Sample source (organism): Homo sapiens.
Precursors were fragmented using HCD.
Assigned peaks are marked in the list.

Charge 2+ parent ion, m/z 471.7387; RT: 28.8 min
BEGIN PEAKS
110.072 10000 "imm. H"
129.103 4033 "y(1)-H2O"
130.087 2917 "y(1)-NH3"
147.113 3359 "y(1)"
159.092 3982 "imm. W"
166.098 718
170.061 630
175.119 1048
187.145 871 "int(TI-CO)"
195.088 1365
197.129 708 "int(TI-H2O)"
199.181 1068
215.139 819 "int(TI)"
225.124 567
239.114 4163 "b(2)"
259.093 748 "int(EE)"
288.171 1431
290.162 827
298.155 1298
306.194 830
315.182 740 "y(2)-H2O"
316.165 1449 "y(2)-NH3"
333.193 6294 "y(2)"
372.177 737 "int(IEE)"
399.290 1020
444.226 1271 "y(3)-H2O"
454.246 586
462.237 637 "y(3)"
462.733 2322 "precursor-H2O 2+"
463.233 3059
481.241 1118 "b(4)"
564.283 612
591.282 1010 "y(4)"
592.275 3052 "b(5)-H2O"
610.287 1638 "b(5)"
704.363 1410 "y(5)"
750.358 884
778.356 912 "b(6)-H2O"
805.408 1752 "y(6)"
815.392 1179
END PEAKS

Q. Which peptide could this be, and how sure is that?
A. HTIEEWK (0.99)

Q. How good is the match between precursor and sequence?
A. With a calculated m/z of 471.7376, the error comes to +2.3 ppm.

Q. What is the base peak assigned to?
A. What appears at m/z 110.072 is imm. H, namely the immonium ion of histidine.